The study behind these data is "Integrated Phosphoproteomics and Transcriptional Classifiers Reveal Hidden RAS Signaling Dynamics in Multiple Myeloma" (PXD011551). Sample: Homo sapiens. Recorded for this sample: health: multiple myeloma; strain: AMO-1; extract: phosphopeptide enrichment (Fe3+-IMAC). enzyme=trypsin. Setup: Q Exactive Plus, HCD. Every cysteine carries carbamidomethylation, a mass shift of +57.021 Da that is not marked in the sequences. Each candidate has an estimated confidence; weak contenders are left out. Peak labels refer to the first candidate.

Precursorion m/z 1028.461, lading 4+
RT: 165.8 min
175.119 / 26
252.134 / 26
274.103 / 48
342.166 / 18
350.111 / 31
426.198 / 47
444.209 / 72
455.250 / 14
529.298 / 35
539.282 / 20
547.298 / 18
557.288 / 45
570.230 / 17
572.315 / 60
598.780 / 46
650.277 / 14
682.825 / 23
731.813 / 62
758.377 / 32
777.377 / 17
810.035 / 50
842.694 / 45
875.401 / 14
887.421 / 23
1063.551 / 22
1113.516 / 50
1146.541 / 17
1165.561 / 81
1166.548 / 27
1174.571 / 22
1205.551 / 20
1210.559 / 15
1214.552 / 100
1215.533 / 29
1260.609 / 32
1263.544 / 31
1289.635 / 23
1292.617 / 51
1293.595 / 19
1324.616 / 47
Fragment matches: y1 at 175.119, y5 at 572.315, y7 at 758.377, y8 at 887.421, y10 at 1113.516, y13(2+) at 731.813, y11-H3PO4(2+) at 598.780, y13-H3PO4(2+) at 682.825, int PAT[Phospho] at 350.111
First choice: RYVEPPEM[Oxidation]IGPM[Oxidation]RPEQFSDEVEPAT[Phospho]PEEGEPATQR (prob. 60%)
Precursor neutral mass: 4109.815 Da